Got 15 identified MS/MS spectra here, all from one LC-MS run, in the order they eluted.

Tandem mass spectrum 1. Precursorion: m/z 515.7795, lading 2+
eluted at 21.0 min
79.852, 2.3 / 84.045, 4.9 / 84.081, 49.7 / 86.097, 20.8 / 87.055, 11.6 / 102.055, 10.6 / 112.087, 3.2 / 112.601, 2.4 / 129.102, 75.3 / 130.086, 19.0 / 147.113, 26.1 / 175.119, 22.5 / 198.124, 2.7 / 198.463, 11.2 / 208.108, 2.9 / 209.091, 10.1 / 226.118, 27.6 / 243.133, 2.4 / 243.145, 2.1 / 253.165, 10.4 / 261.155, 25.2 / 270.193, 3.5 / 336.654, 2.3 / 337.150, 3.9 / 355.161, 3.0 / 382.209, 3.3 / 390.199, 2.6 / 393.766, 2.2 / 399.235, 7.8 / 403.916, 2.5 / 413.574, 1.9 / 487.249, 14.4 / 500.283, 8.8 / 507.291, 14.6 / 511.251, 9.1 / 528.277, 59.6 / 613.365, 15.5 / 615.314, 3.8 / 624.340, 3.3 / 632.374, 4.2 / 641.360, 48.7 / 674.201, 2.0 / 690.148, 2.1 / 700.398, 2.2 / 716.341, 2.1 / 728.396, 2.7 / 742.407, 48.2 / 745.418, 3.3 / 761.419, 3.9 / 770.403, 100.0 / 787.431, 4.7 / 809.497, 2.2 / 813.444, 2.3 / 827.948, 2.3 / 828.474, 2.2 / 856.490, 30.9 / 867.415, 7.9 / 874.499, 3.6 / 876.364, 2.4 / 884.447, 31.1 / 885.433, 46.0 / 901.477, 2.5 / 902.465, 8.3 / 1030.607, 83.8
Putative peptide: LREELENK (confidence 99%)
PTMs: none | Elemental formula: C43H75N13O16 | Calculated monoisotopic mass: 1029.5455 Da | Measured neutral mass: 1029.544 Da
Labelled peaks: 84.05 (E-H2O immonium); 84.08 (K-NH3 immonium); 86.10 (L/I immonium); 87.06 (N immonium); 102.06 (E immonium); 112.09 (R-NH3 immonium); 129.10 (y1-H2O); 130.09 (y1-NH3); 147.11 (y1); 243.15 (y2-H2O); 253.17 (b2-NH3); 261.16 (y2); 270.19 (b2); 382.21 (b3-NH3); 390.20 (y3); 399.24 (b3); 500.28 (a4); 511.25 (b4-NH3); 528.28 (b4); 613.37 (a5); 624.34 (b5-NH3); 641.36 (b5); 742.41 (a6); 770.40 (b6); 867.42 (b7-NH3); 884.45 (b7)
Apparently also in the isolation window: RLEESLKR (2+, m/z 515.80): 175.12 (y1); 632.37 (y5); 728.40 (b6); 761.42 (y6); 856.49 (b7); 874.50 (y7)

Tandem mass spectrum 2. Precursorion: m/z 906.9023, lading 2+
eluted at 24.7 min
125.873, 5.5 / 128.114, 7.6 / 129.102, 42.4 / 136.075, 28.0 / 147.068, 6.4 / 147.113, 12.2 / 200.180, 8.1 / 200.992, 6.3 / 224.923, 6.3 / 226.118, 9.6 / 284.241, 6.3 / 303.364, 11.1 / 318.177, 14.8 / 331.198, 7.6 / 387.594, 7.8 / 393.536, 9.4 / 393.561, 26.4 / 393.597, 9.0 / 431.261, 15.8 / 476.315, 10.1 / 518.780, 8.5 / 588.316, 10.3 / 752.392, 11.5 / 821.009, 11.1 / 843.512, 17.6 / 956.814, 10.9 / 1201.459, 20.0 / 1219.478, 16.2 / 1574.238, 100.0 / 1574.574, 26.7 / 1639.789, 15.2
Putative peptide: KGGDNSTGDNDASYLGNK (confidence 90%)
PTMs: none | Elemental formula: C72H113N23O32 | Calculated monoisotopic mass: 1811.7922 Da | Measured neutral mass: 1811.790 Da
Labelled peaks: 129.10 (y1-H2O); 136.08 (Y immonium); 147.11 (y1); 226.12 (b3-NH3); 318.18 (y3); 431.26 (y4); 752.39 (y7); 1201.46 (b13-H2O); 1219.48 (b13)

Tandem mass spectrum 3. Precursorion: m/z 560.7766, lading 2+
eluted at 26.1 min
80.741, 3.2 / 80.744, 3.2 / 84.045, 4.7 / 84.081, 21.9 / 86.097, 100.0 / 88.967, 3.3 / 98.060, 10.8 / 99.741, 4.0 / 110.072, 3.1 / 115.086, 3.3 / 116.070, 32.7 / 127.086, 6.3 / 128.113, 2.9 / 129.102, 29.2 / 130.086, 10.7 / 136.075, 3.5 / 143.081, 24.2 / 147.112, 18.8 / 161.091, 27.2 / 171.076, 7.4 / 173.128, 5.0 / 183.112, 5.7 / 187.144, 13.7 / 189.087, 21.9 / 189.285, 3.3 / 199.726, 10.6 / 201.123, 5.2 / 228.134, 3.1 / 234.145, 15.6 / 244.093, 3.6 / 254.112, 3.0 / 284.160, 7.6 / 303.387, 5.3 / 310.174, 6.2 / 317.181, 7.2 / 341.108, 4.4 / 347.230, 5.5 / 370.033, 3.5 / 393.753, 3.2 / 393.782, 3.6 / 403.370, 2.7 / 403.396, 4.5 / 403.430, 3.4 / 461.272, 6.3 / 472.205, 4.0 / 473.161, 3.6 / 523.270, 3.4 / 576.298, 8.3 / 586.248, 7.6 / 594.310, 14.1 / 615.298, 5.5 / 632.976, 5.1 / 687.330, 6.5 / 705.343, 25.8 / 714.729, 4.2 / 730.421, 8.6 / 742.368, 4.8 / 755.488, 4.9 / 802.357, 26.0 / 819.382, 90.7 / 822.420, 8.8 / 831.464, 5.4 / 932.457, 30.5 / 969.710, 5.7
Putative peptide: STINEDNLSK (confidence 99%)
PTMs: none | Elemental formula: C45H77N13O20 | Calculated monoisotopic mass: 1119.5408 Da | Measured neutral mass: 1119.539 Da
Labelled peaks: 84.05 (E-H2O immonium); 84.08 (K-NH3 immonium); 86.10 (L/I immonium); 129.10 (y1-H2O); 130.09 (y1-NH3); 147.11 (y1); 161.09 (a2); 171.08 (b2-H2O); 173.13 (int. LS-CO); 183.11 (int. LS-H2O); 189.09 (b2); 201.12 (int. LS); 228.13 (int. IN); 234.15 (y2); 244.09 (int. NE); 284.16 (b3-H2O); 347.23 (y3); 461.27 (y4); 472.21 (int. INED); 473.16 (int. NEDN); 576.30 (y5); 687.33 (y6-H2O); 705.34 (y6); 802.36 (y7-NH3); 819.38 (y7); 932.46 (y8)

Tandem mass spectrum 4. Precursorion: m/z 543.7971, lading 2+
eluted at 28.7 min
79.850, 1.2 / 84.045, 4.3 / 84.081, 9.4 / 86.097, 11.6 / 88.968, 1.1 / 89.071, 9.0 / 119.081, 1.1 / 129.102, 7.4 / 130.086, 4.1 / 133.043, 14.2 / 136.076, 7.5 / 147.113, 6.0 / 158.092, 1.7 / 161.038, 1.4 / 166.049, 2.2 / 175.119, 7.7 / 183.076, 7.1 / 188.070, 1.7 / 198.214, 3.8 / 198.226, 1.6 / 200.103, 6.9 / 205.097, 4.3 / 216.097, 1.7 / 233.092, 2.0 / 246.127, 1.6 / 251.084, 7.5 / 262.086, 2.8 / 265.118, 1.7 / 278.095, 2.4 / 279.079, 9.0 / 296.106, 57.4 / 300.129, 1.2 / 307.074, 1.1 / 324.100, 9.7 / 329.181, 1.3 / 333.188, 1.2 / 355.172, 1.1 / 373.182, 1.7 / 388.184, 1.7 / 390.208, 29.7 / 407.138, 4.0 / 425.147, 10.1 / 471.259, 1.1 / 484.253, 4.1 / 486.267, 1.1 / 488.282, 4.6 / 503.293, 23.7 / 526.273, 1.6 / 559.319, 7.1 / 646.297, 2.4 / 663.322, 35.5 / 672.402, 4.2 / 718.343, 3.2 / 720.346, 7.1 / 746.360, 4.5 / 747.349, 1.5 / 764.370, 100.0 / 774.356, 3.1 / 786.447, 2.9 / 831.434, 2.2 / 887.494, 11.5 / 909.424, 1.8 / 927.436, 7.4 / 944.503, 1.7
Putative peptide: AQTNLANNLK (confidence 90%)
PTMs: none | Elemental formula: C45H79N15O16 | Calculated monoisotopic mass: 1085.5829 Da | Measured neutral mass: 1085.580 Da
Labelled peaks: 84.05 (Q-NH3 immonium); 84.08 (K-NH3 immonium); 86.10 (L/I immonium); 129.10 (y1-H2O); 130.09 (y1-NH3); 147.11 (y1); 183.08 (b2-NH3); 200.10 (b2); 471.26 (y4-NH3); 488.28 (y4); 559.32 (y5); 672.40 (y6); 786.45 (y7); 887.49 (y8)
Apparently also in the isolation window: C(cam)YTC(cam)IGGTR (2+, m/z 544.24): 175.12 (y1); 324.10 (b2); 333.19 (y3); 390.21 (y4); 425.15 (b3); 503.29 (y5); 663.32 (y6); 764.37 (y7); 927.44 (y8)

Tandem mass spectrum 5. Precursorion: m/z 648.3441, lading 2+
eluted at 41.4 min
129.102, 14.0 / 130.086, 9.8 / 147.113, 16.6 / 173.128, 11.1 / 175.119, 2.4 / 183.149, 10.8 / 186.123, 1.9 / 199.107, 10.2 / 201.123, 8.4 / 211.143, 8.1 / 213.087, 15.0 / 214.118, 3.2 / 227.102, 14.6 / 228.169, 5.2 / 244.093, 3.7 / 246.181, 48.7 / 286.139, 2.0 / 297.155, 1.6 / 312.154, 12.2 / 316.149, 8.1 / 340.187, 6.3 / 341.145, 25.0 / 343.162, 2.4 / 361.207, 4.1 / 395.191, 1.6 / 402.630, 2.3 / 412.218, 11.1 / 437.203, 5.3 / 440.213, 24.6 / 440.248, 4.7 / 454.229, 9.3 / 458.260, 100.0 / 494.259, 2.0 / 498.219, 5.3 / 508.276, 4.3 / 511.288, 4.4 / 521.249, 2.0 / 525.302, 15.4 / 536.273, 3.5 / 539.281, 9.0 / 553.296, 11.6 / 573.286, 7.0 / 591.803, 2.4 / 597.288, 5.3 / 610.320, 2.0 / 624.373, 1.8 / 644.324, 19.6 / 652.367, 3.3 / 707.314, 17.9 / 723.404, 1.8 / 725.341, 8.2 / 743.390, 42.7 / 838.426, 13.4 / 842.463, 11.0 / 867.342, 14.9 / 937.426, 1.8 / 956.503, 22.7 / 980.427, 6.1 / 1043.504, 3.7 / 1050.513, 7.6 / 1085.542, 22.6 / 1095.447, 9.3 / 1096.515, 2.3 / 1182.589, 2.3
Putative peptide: LPENVVADPDVK (confidence 99%)
PTMs: none | Elemental formula: C57H94N14O20 | Calculated monoisotopic mass: 1294.6769 Da | Measured neutral mass: 1294.674 Da
Labelled peaks: 129.10 (y1-H2O); 130.09 (y1-NH3); 147.11 (y1); 183.15 (a2); 186.12 (int. NV-CO); 199.11 (int. PE-CO); 211.14 (b2); 213.09 (int. DP); 214.12 (int. NV); 227.10 (int. PE); 228.17 (y2-H2O); 244.09 (int. EN); 246.18 (y2); 286.14 (int. VAD); 312.15 (int. PDV); 340.19 (b3); 341.15 (int. PEN); 343.16 (int. ENV); 361.21 (y3); 437.20 (b4-NH3); 440.21 (int. PENV); 440.25 (y4-H2O); 454.23 (b4); 458.26 (y4); 525.30 (a5); 536.27 (b5-NH3); 539.28 (int. PENVV); 553.30 (b5); 573.29 (y5); 591.80 (y11++); 610.32 (int. PENVVA); 624.37 (a6); 644.32 (y6); 652.37 (b6); 723.40 (b7); 743.39 (y7); 838.43 (b8); 842.46 (y8); 956.50 (y9); 1050.51 (b10); 1085.54 (y10); 1182.59 (y11)

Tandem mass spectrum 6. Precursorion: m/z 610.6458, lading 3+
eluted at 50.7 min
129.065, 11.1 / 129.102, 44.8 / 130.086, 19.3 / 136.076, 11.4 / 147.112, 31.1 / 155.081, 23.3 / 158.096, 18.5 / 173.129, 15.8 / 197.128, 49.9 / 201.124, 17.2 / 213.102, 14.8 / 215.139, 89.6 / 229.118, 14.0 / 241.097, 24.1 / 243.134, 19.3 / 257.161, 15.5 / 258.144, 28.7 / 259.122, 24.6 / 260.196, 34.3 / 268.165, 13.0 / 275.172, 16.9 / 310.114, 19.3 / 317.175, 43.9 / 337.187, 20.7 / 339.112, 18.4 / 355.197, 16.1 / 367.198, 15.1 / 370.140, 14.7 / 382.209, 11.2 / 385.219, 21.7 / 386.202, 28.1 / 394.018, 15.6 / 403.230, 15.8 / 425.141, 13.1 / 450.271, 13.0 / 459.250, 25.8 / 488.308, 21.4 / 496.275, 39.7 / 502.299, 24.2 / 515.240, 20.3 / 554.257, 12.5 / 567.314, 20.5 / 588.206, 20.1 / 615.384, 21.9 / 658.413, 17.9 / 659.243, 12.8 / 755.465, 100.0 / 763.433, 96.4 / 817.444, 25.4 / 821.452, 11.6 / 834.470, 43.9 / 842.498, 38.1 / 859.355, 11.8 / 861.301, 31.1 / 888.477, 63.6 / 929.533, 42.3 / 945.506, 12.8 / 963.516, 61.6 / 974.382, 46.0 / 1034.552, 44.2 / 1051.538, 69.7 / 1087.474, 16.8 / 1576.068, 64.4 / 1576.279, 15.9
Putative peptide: QATVGDNNTSSPGILDLK (confidence 90%)
PTMs: none | Elemental formula: C76H128N22O30 | Calculated monoisotopic mass: 1828.9167 Da | Measured neutral mass: 1828.916 Da
Labelled peaks: 129.10 (y1-H2O); 130.09 (y1-NH3); 147.11 (y1); 260.20 (y2); 382.21 (b4-H2O); 488.31 (y4); 554.26 (b6-H2O); 658.41 (y6); 755.47 (y7); 842.50 (y8); 929.53 (y9)
Apparently also in the isolation window: WAEAPVSLGYK (2+, m/z 610.82): 367.20 (y3); 567.31 (y5); 763.43 (y7); 834.47 (y8); 963.52 (y9); 1034.55 (y10)

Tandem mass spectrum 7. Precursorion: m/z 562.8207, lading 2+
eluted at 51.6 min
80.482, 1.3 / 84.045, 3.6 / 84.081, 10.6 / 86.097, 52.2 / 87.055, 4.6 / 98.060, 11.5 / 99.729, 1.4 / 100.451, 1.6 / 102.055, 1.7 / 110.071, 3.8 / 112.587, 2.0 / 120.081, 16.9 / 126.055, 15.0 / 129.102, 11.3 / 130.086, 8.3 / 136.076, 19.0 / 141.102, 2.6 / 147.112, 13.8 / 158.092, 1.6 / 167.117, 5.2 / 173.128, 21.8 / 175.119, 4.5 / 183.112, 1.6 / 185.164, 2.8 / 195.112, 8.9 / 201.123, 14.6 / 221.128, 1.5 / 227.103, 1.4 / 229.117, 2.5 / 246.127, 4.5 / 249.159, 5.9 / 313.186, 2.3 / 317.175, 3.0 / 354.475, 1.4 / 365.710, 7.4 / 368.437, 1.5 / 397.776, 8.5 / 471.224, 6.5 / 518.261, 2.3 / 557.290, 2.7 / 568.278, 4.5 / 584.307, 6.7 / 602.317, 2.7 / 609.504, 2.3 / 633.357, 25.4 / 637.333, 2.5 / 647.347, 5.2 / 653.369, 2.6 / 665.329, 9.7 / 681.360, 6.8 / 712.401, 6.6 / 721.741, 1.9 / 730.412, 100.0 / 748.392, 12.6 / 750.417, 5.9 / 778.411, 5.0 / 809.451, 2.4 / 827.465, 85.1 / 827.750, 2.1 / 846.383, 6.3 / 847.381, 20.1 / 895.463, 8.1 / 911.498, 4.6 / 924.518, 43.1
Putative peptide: SLPPPPEFIK (confidence 99%)
PTMs: none | Elemental formula: C55H85N11O14 | Calculated monoisotopic mass: 1123.6277 Da | Measured neutral mass: 1123.627 Da
Labelled peaks: 84.05 (E-H2O immonium); 84.08 (K-NH3 immonium); 86.10 (L/I immonium); 102.06 (E immonium); 120.08 (F immonium); 129.10 (y1-H2O); 130.09 (y1-NH3); 147.11 (y1); 167.12 (int. PP-CO); 173.13 (a2); 183.11 (b2-H2O); 195.11 (int. PP); 201.12 (b2); 227.10 (int. PE); 365.71 (y6++); 471.22 (int. PPEF); 518.26 (int. PPPPE); 568.28 (int. PPPEF); 584.31 (int. PPEFI); 633.36 (y5); 665.33 (int. PPPPEF); 681.36 (int. PPPEFI); 712.40 (y6-H2O); 730.41 (y6); 809.45 (y7-H2O); 827.47 (y7); 924.52 (y8)

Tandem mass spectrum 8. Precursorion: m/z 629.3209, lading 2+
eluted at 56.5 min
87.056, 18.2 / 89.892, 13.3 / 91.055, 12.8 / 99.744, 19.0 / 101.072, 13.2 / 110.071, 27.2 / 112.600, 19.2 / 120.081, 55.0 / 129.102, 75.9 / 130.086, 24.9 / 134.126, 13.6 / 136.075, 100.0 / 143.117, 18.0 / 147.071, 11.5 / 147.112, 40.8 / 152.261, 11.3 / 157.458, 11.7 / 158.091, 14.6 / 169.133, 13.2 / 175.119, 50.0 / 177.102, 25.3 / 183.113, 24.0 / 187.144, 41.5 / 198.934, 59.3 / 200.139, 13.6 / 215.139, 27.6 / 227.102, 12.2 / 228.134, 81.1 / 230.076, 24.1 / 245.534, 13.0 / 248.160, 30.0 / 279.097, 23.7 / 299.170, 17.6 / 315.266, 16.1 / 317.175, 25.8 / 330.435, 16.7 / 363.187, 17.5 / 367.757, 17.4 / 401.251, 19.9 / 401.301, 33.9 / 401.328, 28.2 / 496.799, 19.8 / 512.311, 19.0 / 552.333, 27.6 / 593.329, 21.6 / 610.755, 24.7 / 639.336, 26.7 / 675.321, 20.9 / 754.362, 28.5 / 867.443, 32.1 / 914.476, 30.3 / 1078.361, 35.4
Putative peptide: INYIDYIDTK (confidence 99%)
PTMs: none | Elemental formula: C58H88N12O19 | Calculated monoisotopic mass: 1256.6289 Da | Measured neutral mass: 1256.627 Da
Labelled peaks: 87.06 (N immonium); 129.10 (y1-H2O); 130.09 (y1-NH3); 136.08 (Y immonium); 147.11 (y1); 200.14 (a2); 228.13 (b2); 248.16 (y2); 363.19 (y3); 639.34 (y5); 754.36 (y6); 867.44 (y7)

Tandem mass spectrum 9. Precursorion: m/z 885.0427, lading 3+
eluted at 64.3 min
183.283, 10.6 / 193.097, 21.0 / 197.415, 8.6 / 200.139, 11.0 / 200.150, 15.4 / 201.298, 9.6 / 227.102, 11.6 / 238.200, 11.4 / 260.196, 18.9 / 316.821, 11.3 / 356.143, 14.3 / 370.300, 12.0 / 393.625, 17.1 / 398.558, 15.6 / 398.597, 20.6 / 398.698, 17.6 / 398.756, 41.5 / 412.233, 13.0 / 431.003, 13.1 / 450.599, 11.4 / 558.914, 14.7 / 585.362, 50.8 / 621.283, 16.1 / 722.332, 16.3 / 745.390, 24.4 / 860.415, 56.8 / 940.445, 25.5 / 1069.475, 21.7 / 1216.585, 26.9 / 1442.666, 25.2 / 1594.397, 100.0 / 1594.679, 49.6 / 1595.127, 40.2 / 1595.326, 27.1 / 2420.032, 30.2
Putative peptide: GYSEEDNTWEPEENLDC(cam)PDLIK (confidence 90%)
PTMs: carbamidomethylation on C17 | Elemental formula: C113H165N27O45S | Calculated monoisotopic mass: 2652.1174 Da | Measured neutral mass: 2652.106 Da
Labelled peaks: 193.10 (a2); 260.20 (y2); 356.14 (int. EPE); 585.36 (y5); 745.39 (y6); 860.42 (y7); 1216.59 (y10)

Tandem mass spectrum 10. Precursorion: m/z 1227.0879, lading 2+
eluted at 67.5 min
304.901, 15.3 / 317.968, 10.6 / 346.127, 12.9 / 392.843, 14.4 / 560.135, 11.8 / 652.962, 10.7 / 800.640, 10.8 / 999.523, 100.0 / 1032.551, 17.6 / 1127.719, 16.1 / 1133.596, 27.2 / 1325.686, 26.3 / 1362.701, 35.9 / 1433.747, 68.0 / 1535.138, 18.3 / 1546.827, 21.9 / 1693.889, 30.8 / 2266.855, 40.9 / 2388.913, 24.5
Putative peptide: GDENTNEFIATQTSSILETASPK (confidence 90%)
PTMs: none | Elemental formula: C103H165N27O42 | Calculated monoisotopic mass: 2452.1605 Da | Measured neutral mass: 2452.161 Da
Labelled peaks: 1032.55 (y10); 1133.60 (y11); 1362.70 (y13); 1433.75 (y14); 1546.83 (y15); 1693.89 (y16)

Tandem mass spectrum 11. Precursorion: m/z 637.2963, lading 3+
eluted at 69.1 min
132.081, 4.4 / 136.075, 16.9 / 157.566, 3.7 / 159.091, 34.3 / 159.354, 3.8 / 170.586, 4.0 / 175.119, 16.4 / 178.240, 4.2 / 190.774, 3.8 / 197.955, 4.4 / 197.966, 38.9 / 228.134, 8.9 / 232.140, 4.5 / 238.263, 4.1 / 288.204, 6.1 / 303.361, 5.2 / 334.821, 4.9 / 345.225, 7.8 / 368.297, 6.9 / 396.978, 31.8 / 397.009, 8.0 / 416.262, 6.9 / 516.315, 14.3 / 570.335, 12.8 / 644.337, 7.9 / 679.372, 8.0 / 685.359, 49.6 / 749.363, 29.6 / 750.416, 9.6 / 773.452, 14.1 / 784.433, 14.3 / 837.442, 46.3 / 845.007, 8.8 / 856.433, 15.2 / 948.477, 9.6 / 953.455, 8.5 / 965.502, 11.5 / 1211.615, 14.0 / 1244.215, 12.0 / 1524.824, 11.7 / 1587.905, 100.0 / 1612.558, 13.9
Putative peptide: VAC(cam)DTIDTWVDM(ox)AALGR (confidence 90%)
PTMs: carbamidomethylation on C3 and oxidation on M12 | Elemental formula: C80H128N22O28S2 | Calculated monoisotopic mass: 1908.8710 Da | Measured neutral mass: 1908.867 Da
Labelled peaks: 159.09 (W immonium); 175.12 (y1); 232.14 (y2); 345.23 (y3); 416.26 (y4); 570.34 (y6-CH4SO); 685.36 (y7-CH4SO); 749.36 (y7); 784.43 (y8-CH4SO)

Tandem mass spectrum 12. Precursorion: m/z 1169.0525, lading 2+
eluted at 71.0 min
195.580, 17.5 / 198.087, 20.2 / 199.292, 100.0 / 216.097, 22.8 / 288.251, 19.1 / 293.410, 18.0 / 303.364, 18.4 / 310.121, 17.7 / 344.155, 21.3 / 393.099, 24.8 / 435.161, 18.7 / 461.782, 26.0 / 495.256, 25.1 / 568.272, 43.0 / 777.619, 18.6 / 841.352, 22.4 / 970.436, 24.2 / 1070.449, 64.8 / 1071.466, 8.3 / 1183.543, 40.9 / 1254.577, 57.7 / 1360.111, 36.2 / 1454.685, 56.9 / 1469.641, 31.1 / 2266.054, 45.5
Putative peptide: (pyro)-QLSQQSDLSLALTQC(cam)GEAYNK (confidence 90%)
PTMs: cyclisation to pyroglutamate on the N-terminus and carbamidomethylation on C15 | Elemental formula: C98H157N27O37S | Calculated monoisotopic mass: 2336.0954 Da | Measured neutral mass: 2336.090 Da
Labelled peaks: 198.09 (int. SQ-H2O); 216.10 (int. SQ); 344.16 (int. SQQ); 495.26 (y4); 568.27 (b5); 841.35 (y7); 970.44 (b9); 1070.45 (y9); 1183.54 (y10); 1254.58 (y11); 1454.69 (y13)

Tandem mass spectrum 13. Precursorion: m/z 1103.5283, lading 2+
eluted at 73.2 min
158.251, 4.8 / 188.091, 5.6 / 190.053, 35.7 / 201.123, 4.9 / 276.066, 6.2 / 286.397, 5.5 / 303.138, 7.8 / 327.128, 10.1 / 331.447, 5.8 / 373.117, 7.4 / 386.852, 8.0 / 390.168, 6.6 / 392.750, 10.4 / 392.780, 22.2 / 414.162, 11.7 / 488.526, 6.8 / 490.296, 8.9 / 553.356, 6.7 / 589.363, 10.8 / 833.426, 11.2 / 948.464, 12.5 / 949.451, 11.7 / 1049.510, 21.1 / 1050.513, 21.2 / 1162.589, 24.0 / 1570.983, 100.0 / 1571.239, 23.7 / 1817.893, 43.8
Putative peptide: (ac)-M(ox)LSPNDSLQLTDEDVTTLR (confidence 99%)
PTMs: acetylation on the N-terminus and oxidation on M1 | Elemental formula: C91H152N24O37S | Calculated monoisotopic mass: 2205.0471 Da | Measured neutral mass: 2205.042 Da
Labelled peaks: 190.05 (b1); 303.14 (b2); 327.13 (int. PND); 390.17 (b3); 414.16 (int. SPND); 490.30 (y4); 589.36 (y5); 833.43 (y7); 948.46 (y8); 1049.51 (y9); 1050.51 (y9 isotope); 1162.59 (y10)

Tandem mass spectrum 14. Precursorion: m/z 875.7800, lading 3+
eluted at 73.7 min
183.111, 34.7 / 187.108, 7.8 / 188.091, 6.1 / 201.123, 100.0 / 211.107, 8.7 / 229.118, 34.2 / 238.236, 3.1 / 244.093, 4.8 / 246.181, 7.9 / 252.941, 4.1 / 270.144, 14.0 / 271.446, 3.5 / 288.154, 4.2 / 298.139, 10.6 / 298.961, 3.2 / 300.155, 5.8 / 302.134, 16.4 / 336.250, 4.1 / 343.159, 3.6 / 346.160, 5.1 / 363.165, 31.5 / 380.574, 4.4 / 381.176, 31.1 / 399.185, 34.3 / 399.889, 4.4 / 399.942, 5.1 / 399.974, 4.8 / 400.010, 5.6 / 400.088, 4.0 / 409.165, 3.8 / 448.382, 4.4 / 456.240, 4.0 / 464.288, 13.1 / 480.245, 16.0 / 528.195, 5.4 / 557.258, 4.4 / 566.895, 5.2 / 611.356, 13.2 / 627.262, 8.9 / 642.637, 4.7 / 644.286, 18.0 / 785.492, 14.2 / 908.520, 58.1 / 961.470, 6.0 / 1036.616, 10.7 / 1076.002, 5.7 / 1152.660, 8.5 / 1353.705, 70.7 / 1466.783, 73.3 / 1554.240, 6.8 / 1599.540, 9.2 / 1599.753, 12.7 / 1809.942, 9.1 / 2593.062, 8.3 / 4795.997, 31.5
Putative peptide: EVSTVSDVENVLSDDKPTVFAFVK (confidence 90%)
PTMs: none | Elemental formula: C117H185N27O41 | Calculated monoisotopic mass: 2624.3221 Da | Measured neutral mass: 2624.318 Da
Labelled peaks: 187.11 (int. VS); 201.12 (a2); 211.11 (b2-H2O); 229.12 (b2); 244.09 (int. EN); 246.18 (y2); 288.15 (a3); 298.14 (b3-H2O); 302.13 (int. VSD); 343.16 (int. VEN); 399.19 (b4-H2O); 464.29 (y4); 611.36 (y5); 908.52 (y8); 1036.62 (y9); 1353.71 (y12); 1466.78 (y13)

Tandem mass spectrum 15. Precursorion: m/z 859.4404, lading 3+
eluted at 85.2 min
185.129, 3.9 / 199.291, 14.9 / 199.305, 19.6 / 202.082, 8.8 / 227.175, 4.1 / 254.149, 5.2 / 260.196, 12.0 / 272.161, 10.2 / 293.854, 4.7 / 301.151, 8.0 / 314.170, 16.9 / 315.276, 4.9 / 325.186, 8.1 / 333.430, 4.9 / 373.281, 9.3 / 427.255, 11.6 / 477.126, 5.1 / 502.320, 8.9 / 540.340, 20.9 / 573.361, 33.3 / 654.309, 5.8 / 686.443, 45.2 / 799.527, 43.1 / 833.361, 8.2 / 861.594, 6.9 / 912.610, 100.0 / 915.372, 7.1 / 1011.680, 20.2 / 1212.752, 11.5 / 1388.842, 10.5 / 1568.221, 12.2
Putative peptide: VATAQDDMTGDGTTSNVLLIAELLK (confidence 90%)
PTMs: none | Elemental formula: C109H186N28O41S | Calculated monoisotopic mass: 2575.3051 Da | Measured neutral mass: 2575.299 Da
Labelled peaks: 185.13 (int. IA); 202.08 (int. SN); 227.18 (int. LL); 254.15 (b3-H2O); 260.20 (y2); 272.16 (b3); 301.15 (int. TAQ); 314.17 (int. IAE); 325.19 (b4-H2O); 373.28 (y3); 427.26 (int. LIAE); 502.32 (y4); 573.36 (y5); 686.44 (y6); 799.53 (y7); 912.61 (y8); 1011.68 (y9); 1212.75 (y11)

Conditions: The sample was taken from Schistosoma mansoni. Conditions of this sample: material: esophageal fragment of adult worm; time: adult, 45 days after mouse infection. Digestion of the proteins employed trypsin. MS/MS acquired on Q Exactive HF.